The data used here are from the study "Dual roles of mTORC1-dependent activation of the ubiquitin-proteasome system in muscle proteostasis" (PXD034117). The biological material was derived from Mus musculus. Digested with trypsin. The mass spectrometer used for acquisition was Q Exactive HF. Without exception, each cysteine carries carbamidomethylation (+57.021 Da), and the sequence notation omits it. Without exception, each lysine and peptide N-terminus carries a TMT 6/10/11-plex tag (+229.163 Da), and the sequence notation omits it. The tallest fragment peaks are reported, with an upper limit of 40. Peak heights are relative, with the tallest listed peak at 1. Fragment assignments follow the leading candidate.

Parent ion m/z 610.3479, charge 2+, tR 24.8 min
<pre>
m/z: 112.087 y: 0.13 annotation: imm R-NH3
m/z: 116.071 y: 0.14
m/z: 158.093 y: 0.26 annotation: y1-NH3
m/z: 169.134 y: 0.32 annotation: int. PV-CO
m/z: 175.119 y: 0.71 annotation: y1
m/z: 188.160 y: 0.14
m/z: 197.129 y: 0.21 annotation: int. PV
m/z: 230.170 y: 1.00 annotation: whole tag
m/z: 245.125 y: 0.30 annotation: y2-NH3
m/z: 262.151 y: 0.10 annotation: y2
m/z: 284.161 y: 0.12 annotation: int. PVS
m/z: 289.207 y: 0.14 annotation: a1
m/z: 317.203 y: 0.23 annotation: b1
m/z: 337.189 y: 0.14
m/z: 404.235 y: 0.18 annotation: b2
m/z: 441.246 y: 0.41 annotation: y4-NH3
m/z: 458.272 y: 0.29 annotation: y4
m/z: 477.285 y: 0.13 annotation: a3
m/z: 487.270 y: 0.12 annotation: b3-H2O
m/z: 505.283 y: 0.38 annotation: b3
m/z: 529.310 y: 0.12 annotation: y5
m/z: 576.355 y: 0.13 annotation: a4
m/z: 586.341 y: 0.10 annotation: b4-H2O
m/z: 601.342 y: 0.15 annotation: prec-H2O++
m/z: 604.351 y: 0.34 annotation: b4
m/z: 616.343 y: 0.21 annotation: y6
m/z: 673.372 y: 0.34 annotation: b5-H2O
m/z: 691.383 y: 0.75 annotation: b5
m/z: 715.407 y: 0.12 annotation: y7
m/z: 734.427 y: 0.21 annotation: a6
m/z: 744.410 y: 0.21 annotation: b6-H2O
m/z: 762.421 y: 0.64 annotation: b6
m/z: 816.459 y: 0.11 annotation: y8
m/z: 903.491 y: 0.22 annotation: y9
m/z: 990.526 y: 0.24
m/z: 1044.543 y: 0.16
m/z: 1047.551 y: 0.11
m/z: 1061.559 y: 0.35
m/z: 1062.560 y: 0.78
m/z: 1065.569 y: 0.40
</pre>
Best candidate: SSTVSAPVSR (0.99)
Monoisotopic mass: 1218.6771 Da
Precursor mass error: +3.4 ppm
Intensity explained: 78%
Bond coverage: 8 of 9
Protein: Unconventional myosin-XVIIIa (Myo18a, A0A4Y5WWJ7)
Protein's organism: Mus musculus
Residues the ladder does not order: P7-V8